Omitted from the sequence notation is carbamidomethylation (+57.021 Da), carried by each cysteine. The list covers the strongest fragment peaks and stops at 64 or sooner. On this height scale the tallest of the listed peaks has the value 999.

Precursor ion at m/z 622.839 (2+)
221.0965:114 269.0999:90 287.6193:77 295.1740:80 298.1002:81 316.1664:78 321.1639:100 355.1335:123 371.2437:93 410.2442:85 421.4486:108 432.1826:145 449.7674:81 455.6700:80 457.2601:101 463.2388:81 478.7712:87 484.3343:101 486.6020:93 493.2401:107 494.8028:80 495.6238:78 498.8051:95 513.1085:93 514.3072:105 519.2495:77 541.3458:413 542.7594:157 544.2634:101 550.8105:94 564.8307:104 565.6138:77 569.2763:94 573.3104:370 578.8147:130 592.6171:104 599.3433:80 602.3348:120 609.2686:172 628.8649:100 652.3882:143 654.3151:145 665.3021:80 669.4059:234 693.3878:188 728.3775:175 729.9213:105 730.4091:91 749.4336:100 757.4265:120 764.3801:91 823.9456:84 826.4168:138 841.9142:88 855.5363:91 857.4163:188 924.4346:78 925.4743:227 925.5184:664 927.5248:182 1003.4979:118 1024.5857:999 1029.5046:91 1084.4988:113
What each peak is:
| m/z | ion |
|---|---|
| 221.0965 | y2 |
| 573.3104 | y6 |
| 1003.4979 | y10 |
| 925.5184 | b9 |
| 1024.5857 | b10 |
| 316.1664 | int. FAP |
Sequence: LKPDFAPGVVMA - 0.60
Precursor neutral mass: 1243.663 Da

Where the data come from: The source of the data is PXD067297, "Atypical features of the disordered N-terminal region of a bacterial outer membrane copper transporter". Sample: Caulobacter vibrioides NA1000. The protease used was trypsin. Analysis was carried out on timsTOF Pro.